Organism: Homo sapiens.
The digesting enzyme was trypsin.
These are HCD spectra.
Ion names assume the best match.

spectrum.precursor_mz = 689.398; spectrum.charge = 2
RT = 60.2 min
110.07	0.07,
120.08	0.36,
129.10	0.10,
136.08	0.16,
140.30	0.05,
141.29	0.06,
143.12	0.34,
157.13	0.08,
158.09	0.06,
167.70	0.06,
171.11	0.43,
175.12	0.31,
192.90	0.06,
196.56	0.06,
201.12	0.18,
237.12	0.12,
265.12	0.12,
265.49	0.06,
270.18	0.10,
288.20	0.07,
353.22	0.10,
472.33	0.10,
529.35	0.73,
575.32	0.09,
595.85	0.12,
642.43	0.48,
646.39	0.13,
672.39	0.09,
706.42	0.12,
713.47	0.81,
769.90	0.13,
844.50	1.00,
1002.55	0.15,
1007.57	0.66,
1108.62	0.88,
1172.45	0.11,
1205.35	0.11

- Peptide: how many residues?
  Its length is 13 residues.

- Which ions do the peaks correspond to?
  {"175.12": "y1 +R", "288.20": "y2 +L", "472.33": "y4 +LA", "529.35": "y5 +G", "642.43": "y6 +L", "713.47": "y7 +A", "844.50": "y8 +M", "1007.57": "y9 +Y", "1108.62": "y10 +T", "171.11": "b2 +GL", "270.18": "b3 +V", "158.09": "y1-NH3", "353.22": "b4-H2O", "143.12": "a2", "201.12": "VT internal", "237.12": "TY-CO internal", "265.12": "TY internal", "136.08": "immonium Y"}

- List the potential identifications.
  * GLVTYMALGLALR | 0.99

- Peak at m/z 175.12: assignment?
  The identity of the m/z 175.12 peak is y1: the last residue (R), charge 1+.

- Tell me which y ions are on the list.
  y1, y2, y4, y5, y6, y7, y8, y9 and y10.

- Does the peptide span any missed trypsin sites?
  Count: 0.

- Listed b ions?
  b2 and b3.